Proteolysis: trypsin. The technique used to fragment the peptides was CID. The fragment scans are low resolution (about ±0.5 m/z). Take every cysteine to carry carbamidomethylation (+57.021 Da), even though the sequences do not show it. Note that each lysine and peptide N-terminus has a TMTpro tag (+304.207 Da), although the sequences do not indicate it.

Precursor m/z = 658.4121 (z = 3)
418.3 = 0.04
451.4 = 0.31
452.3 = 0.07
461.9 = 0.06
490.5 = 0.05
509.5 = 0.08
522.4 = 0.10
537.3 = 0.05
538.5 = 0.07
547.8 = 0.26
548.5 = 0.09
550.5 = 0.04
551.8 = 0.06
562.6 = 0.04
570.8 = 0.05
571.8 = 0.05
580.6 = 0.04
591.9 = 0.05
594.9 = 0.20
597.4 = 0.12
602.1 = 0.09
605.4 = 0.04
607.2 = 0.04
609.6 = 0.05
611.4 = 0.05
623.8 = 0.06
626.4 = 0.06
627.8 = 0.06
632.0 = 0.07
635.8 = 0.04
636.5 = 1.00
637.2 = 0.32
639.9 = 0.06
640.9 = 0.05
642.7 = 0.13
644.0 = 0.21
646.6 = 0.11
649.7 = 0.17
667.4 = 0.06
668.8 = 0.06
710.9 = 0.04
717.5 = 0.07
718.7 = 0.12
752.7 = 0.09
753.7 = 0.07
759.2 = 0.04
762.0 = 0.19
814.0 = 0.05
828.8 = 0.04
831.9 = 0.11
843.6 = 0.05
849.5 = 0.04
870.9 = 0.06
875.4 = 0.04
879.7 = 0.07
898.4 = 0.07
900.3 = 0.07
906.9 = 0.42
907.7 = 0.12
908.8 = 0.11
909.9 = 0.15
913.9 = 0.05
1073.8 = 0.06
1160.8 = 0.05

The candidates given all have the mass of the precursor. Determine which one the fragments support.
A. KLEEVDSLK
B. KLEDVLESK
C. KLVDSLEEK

B, i.e. KLEDVLESK.

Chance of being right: 99%
Peaks accounted for:
| m/z | ion |
|---|---|
| 451.4 | y1 |
| 452.3 | y1 13C |
| 538.5 | y2 |
| 547.8 | b4(2+) |
| 562.6 | y7(2+) |
| 597.4 | b5(2+) |
| 667.4 | y3 |
| 718.7 | b7(2+) |
| 762.0 | b8(2+) |
| 879.7 | y5 |